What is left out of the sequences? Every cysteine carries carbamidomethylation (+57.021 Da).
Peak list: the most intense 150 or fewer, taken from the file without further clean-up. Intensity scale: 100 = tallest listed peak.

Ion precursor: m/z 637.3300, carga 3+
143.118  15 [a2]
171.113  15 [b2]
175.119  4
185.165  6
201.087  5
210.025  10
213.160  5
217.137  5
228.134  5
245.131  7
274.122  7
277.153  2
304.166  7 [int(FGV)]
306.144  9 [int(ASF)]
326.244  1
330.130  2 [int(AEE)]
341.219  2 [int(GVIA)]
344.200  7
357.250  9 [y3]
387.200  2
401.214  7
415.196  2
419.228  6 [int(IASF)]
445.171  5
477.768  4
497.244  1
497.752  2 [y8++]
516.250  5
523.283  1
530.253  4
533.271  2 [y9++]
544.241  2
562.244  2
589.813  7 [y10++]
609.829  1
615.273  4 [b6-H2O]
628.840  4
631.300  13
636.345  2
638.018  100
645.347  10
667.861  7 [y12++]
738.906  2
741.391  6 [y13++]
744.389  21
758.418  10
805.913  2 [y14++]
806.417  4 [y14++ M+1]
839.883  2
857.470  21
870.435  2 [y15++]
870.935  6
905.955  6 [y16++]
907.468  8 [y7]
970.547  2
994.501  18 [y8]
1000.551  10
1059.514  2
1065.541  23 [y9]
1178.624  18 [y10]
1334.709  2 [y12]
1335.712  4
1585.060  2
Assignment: VAEEFGVIASFDCKPIK, secure, 99%
Theoretical neutral mass: 1908.9655 Da | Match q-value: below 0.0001 | Species: Caenorhabditis elegans

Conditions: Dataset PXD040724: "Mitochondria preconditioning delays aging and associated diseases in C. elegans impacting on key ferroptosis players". This one is from Caenorhabditis elegans. Protein digestion was performed with trypsin. What were the spectra measured on? Q Exactive.